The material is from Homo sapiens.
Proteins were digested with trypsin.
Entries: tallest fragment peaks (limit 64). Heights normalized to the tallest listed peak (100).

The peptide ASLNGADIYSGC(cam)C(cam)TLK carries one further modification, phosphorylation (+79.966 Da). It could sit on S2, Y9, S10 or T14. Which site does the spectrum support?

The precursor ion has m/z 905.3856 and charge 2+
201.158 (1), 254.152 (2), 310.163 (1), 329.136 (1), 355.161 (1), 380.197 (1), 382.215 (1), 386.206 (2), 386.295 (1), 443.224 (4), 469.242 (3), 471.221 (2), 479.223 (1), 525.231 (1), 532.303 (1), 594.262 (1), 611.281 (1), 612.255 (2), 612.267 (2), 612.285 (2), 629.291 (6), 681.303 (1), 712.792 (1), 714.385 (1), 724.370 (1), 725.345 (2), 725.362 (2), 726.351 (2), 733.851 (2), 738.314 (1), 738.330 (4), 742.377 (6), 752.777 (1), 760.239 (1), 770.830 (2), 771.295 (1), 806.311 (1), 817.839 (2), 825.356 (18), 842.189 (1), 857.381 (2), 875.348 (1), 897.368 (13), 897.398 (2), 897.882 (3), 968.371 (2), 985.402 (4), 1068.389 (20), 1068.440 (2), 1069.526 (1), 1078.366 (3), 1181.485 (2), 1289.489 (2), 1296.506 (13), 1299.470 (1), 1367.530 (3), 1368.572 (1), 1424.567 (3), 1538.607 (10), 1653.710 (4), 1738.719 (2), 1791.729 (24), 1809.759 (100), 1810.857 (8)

The site is Y9, that is, ASLNGADIY(ph)SGC(cam)C(cam)TLK. Take y7 at 825.356 and b9 at 985.402: this evidence fits Y9 and not S10. The observation of y6 at 738.330, y7 at 825.356 and b9 at 985.402 is consistent with Y9 and inconsistent with T14. Checked against y8 at 1068.389, y10 at 1296.506 and y13 at 1538.607: Y9 fits, no fit for S2.

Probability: 0.99
Peaks accounted for: 254.152 (b3-H2O), 386.206 (b4), 443.224 (b5), 611.281 (b7-H2O), 612.267 (b7-NH3), 629.291 (b7), 681.303 (y5), 712.792 (y12(2+)), 714.385 (a8), 724.370 (b8-H2O), 725.345 (b8-NH3), 738.330 (y6), 742.377 (b8), 817.839 (y14-NH3(2+)), 825.356 (y7), 968.371 (b9-NH3), 985.402 (b9), 1068.389 (y8), 1181.485 (y9), 1289.489 (b12), 1296.506 (y10), 1367.530 (y11), 1424.567 (y12), 1538.607 (y13), 1738.719 (y15), 1809.759 (precursor)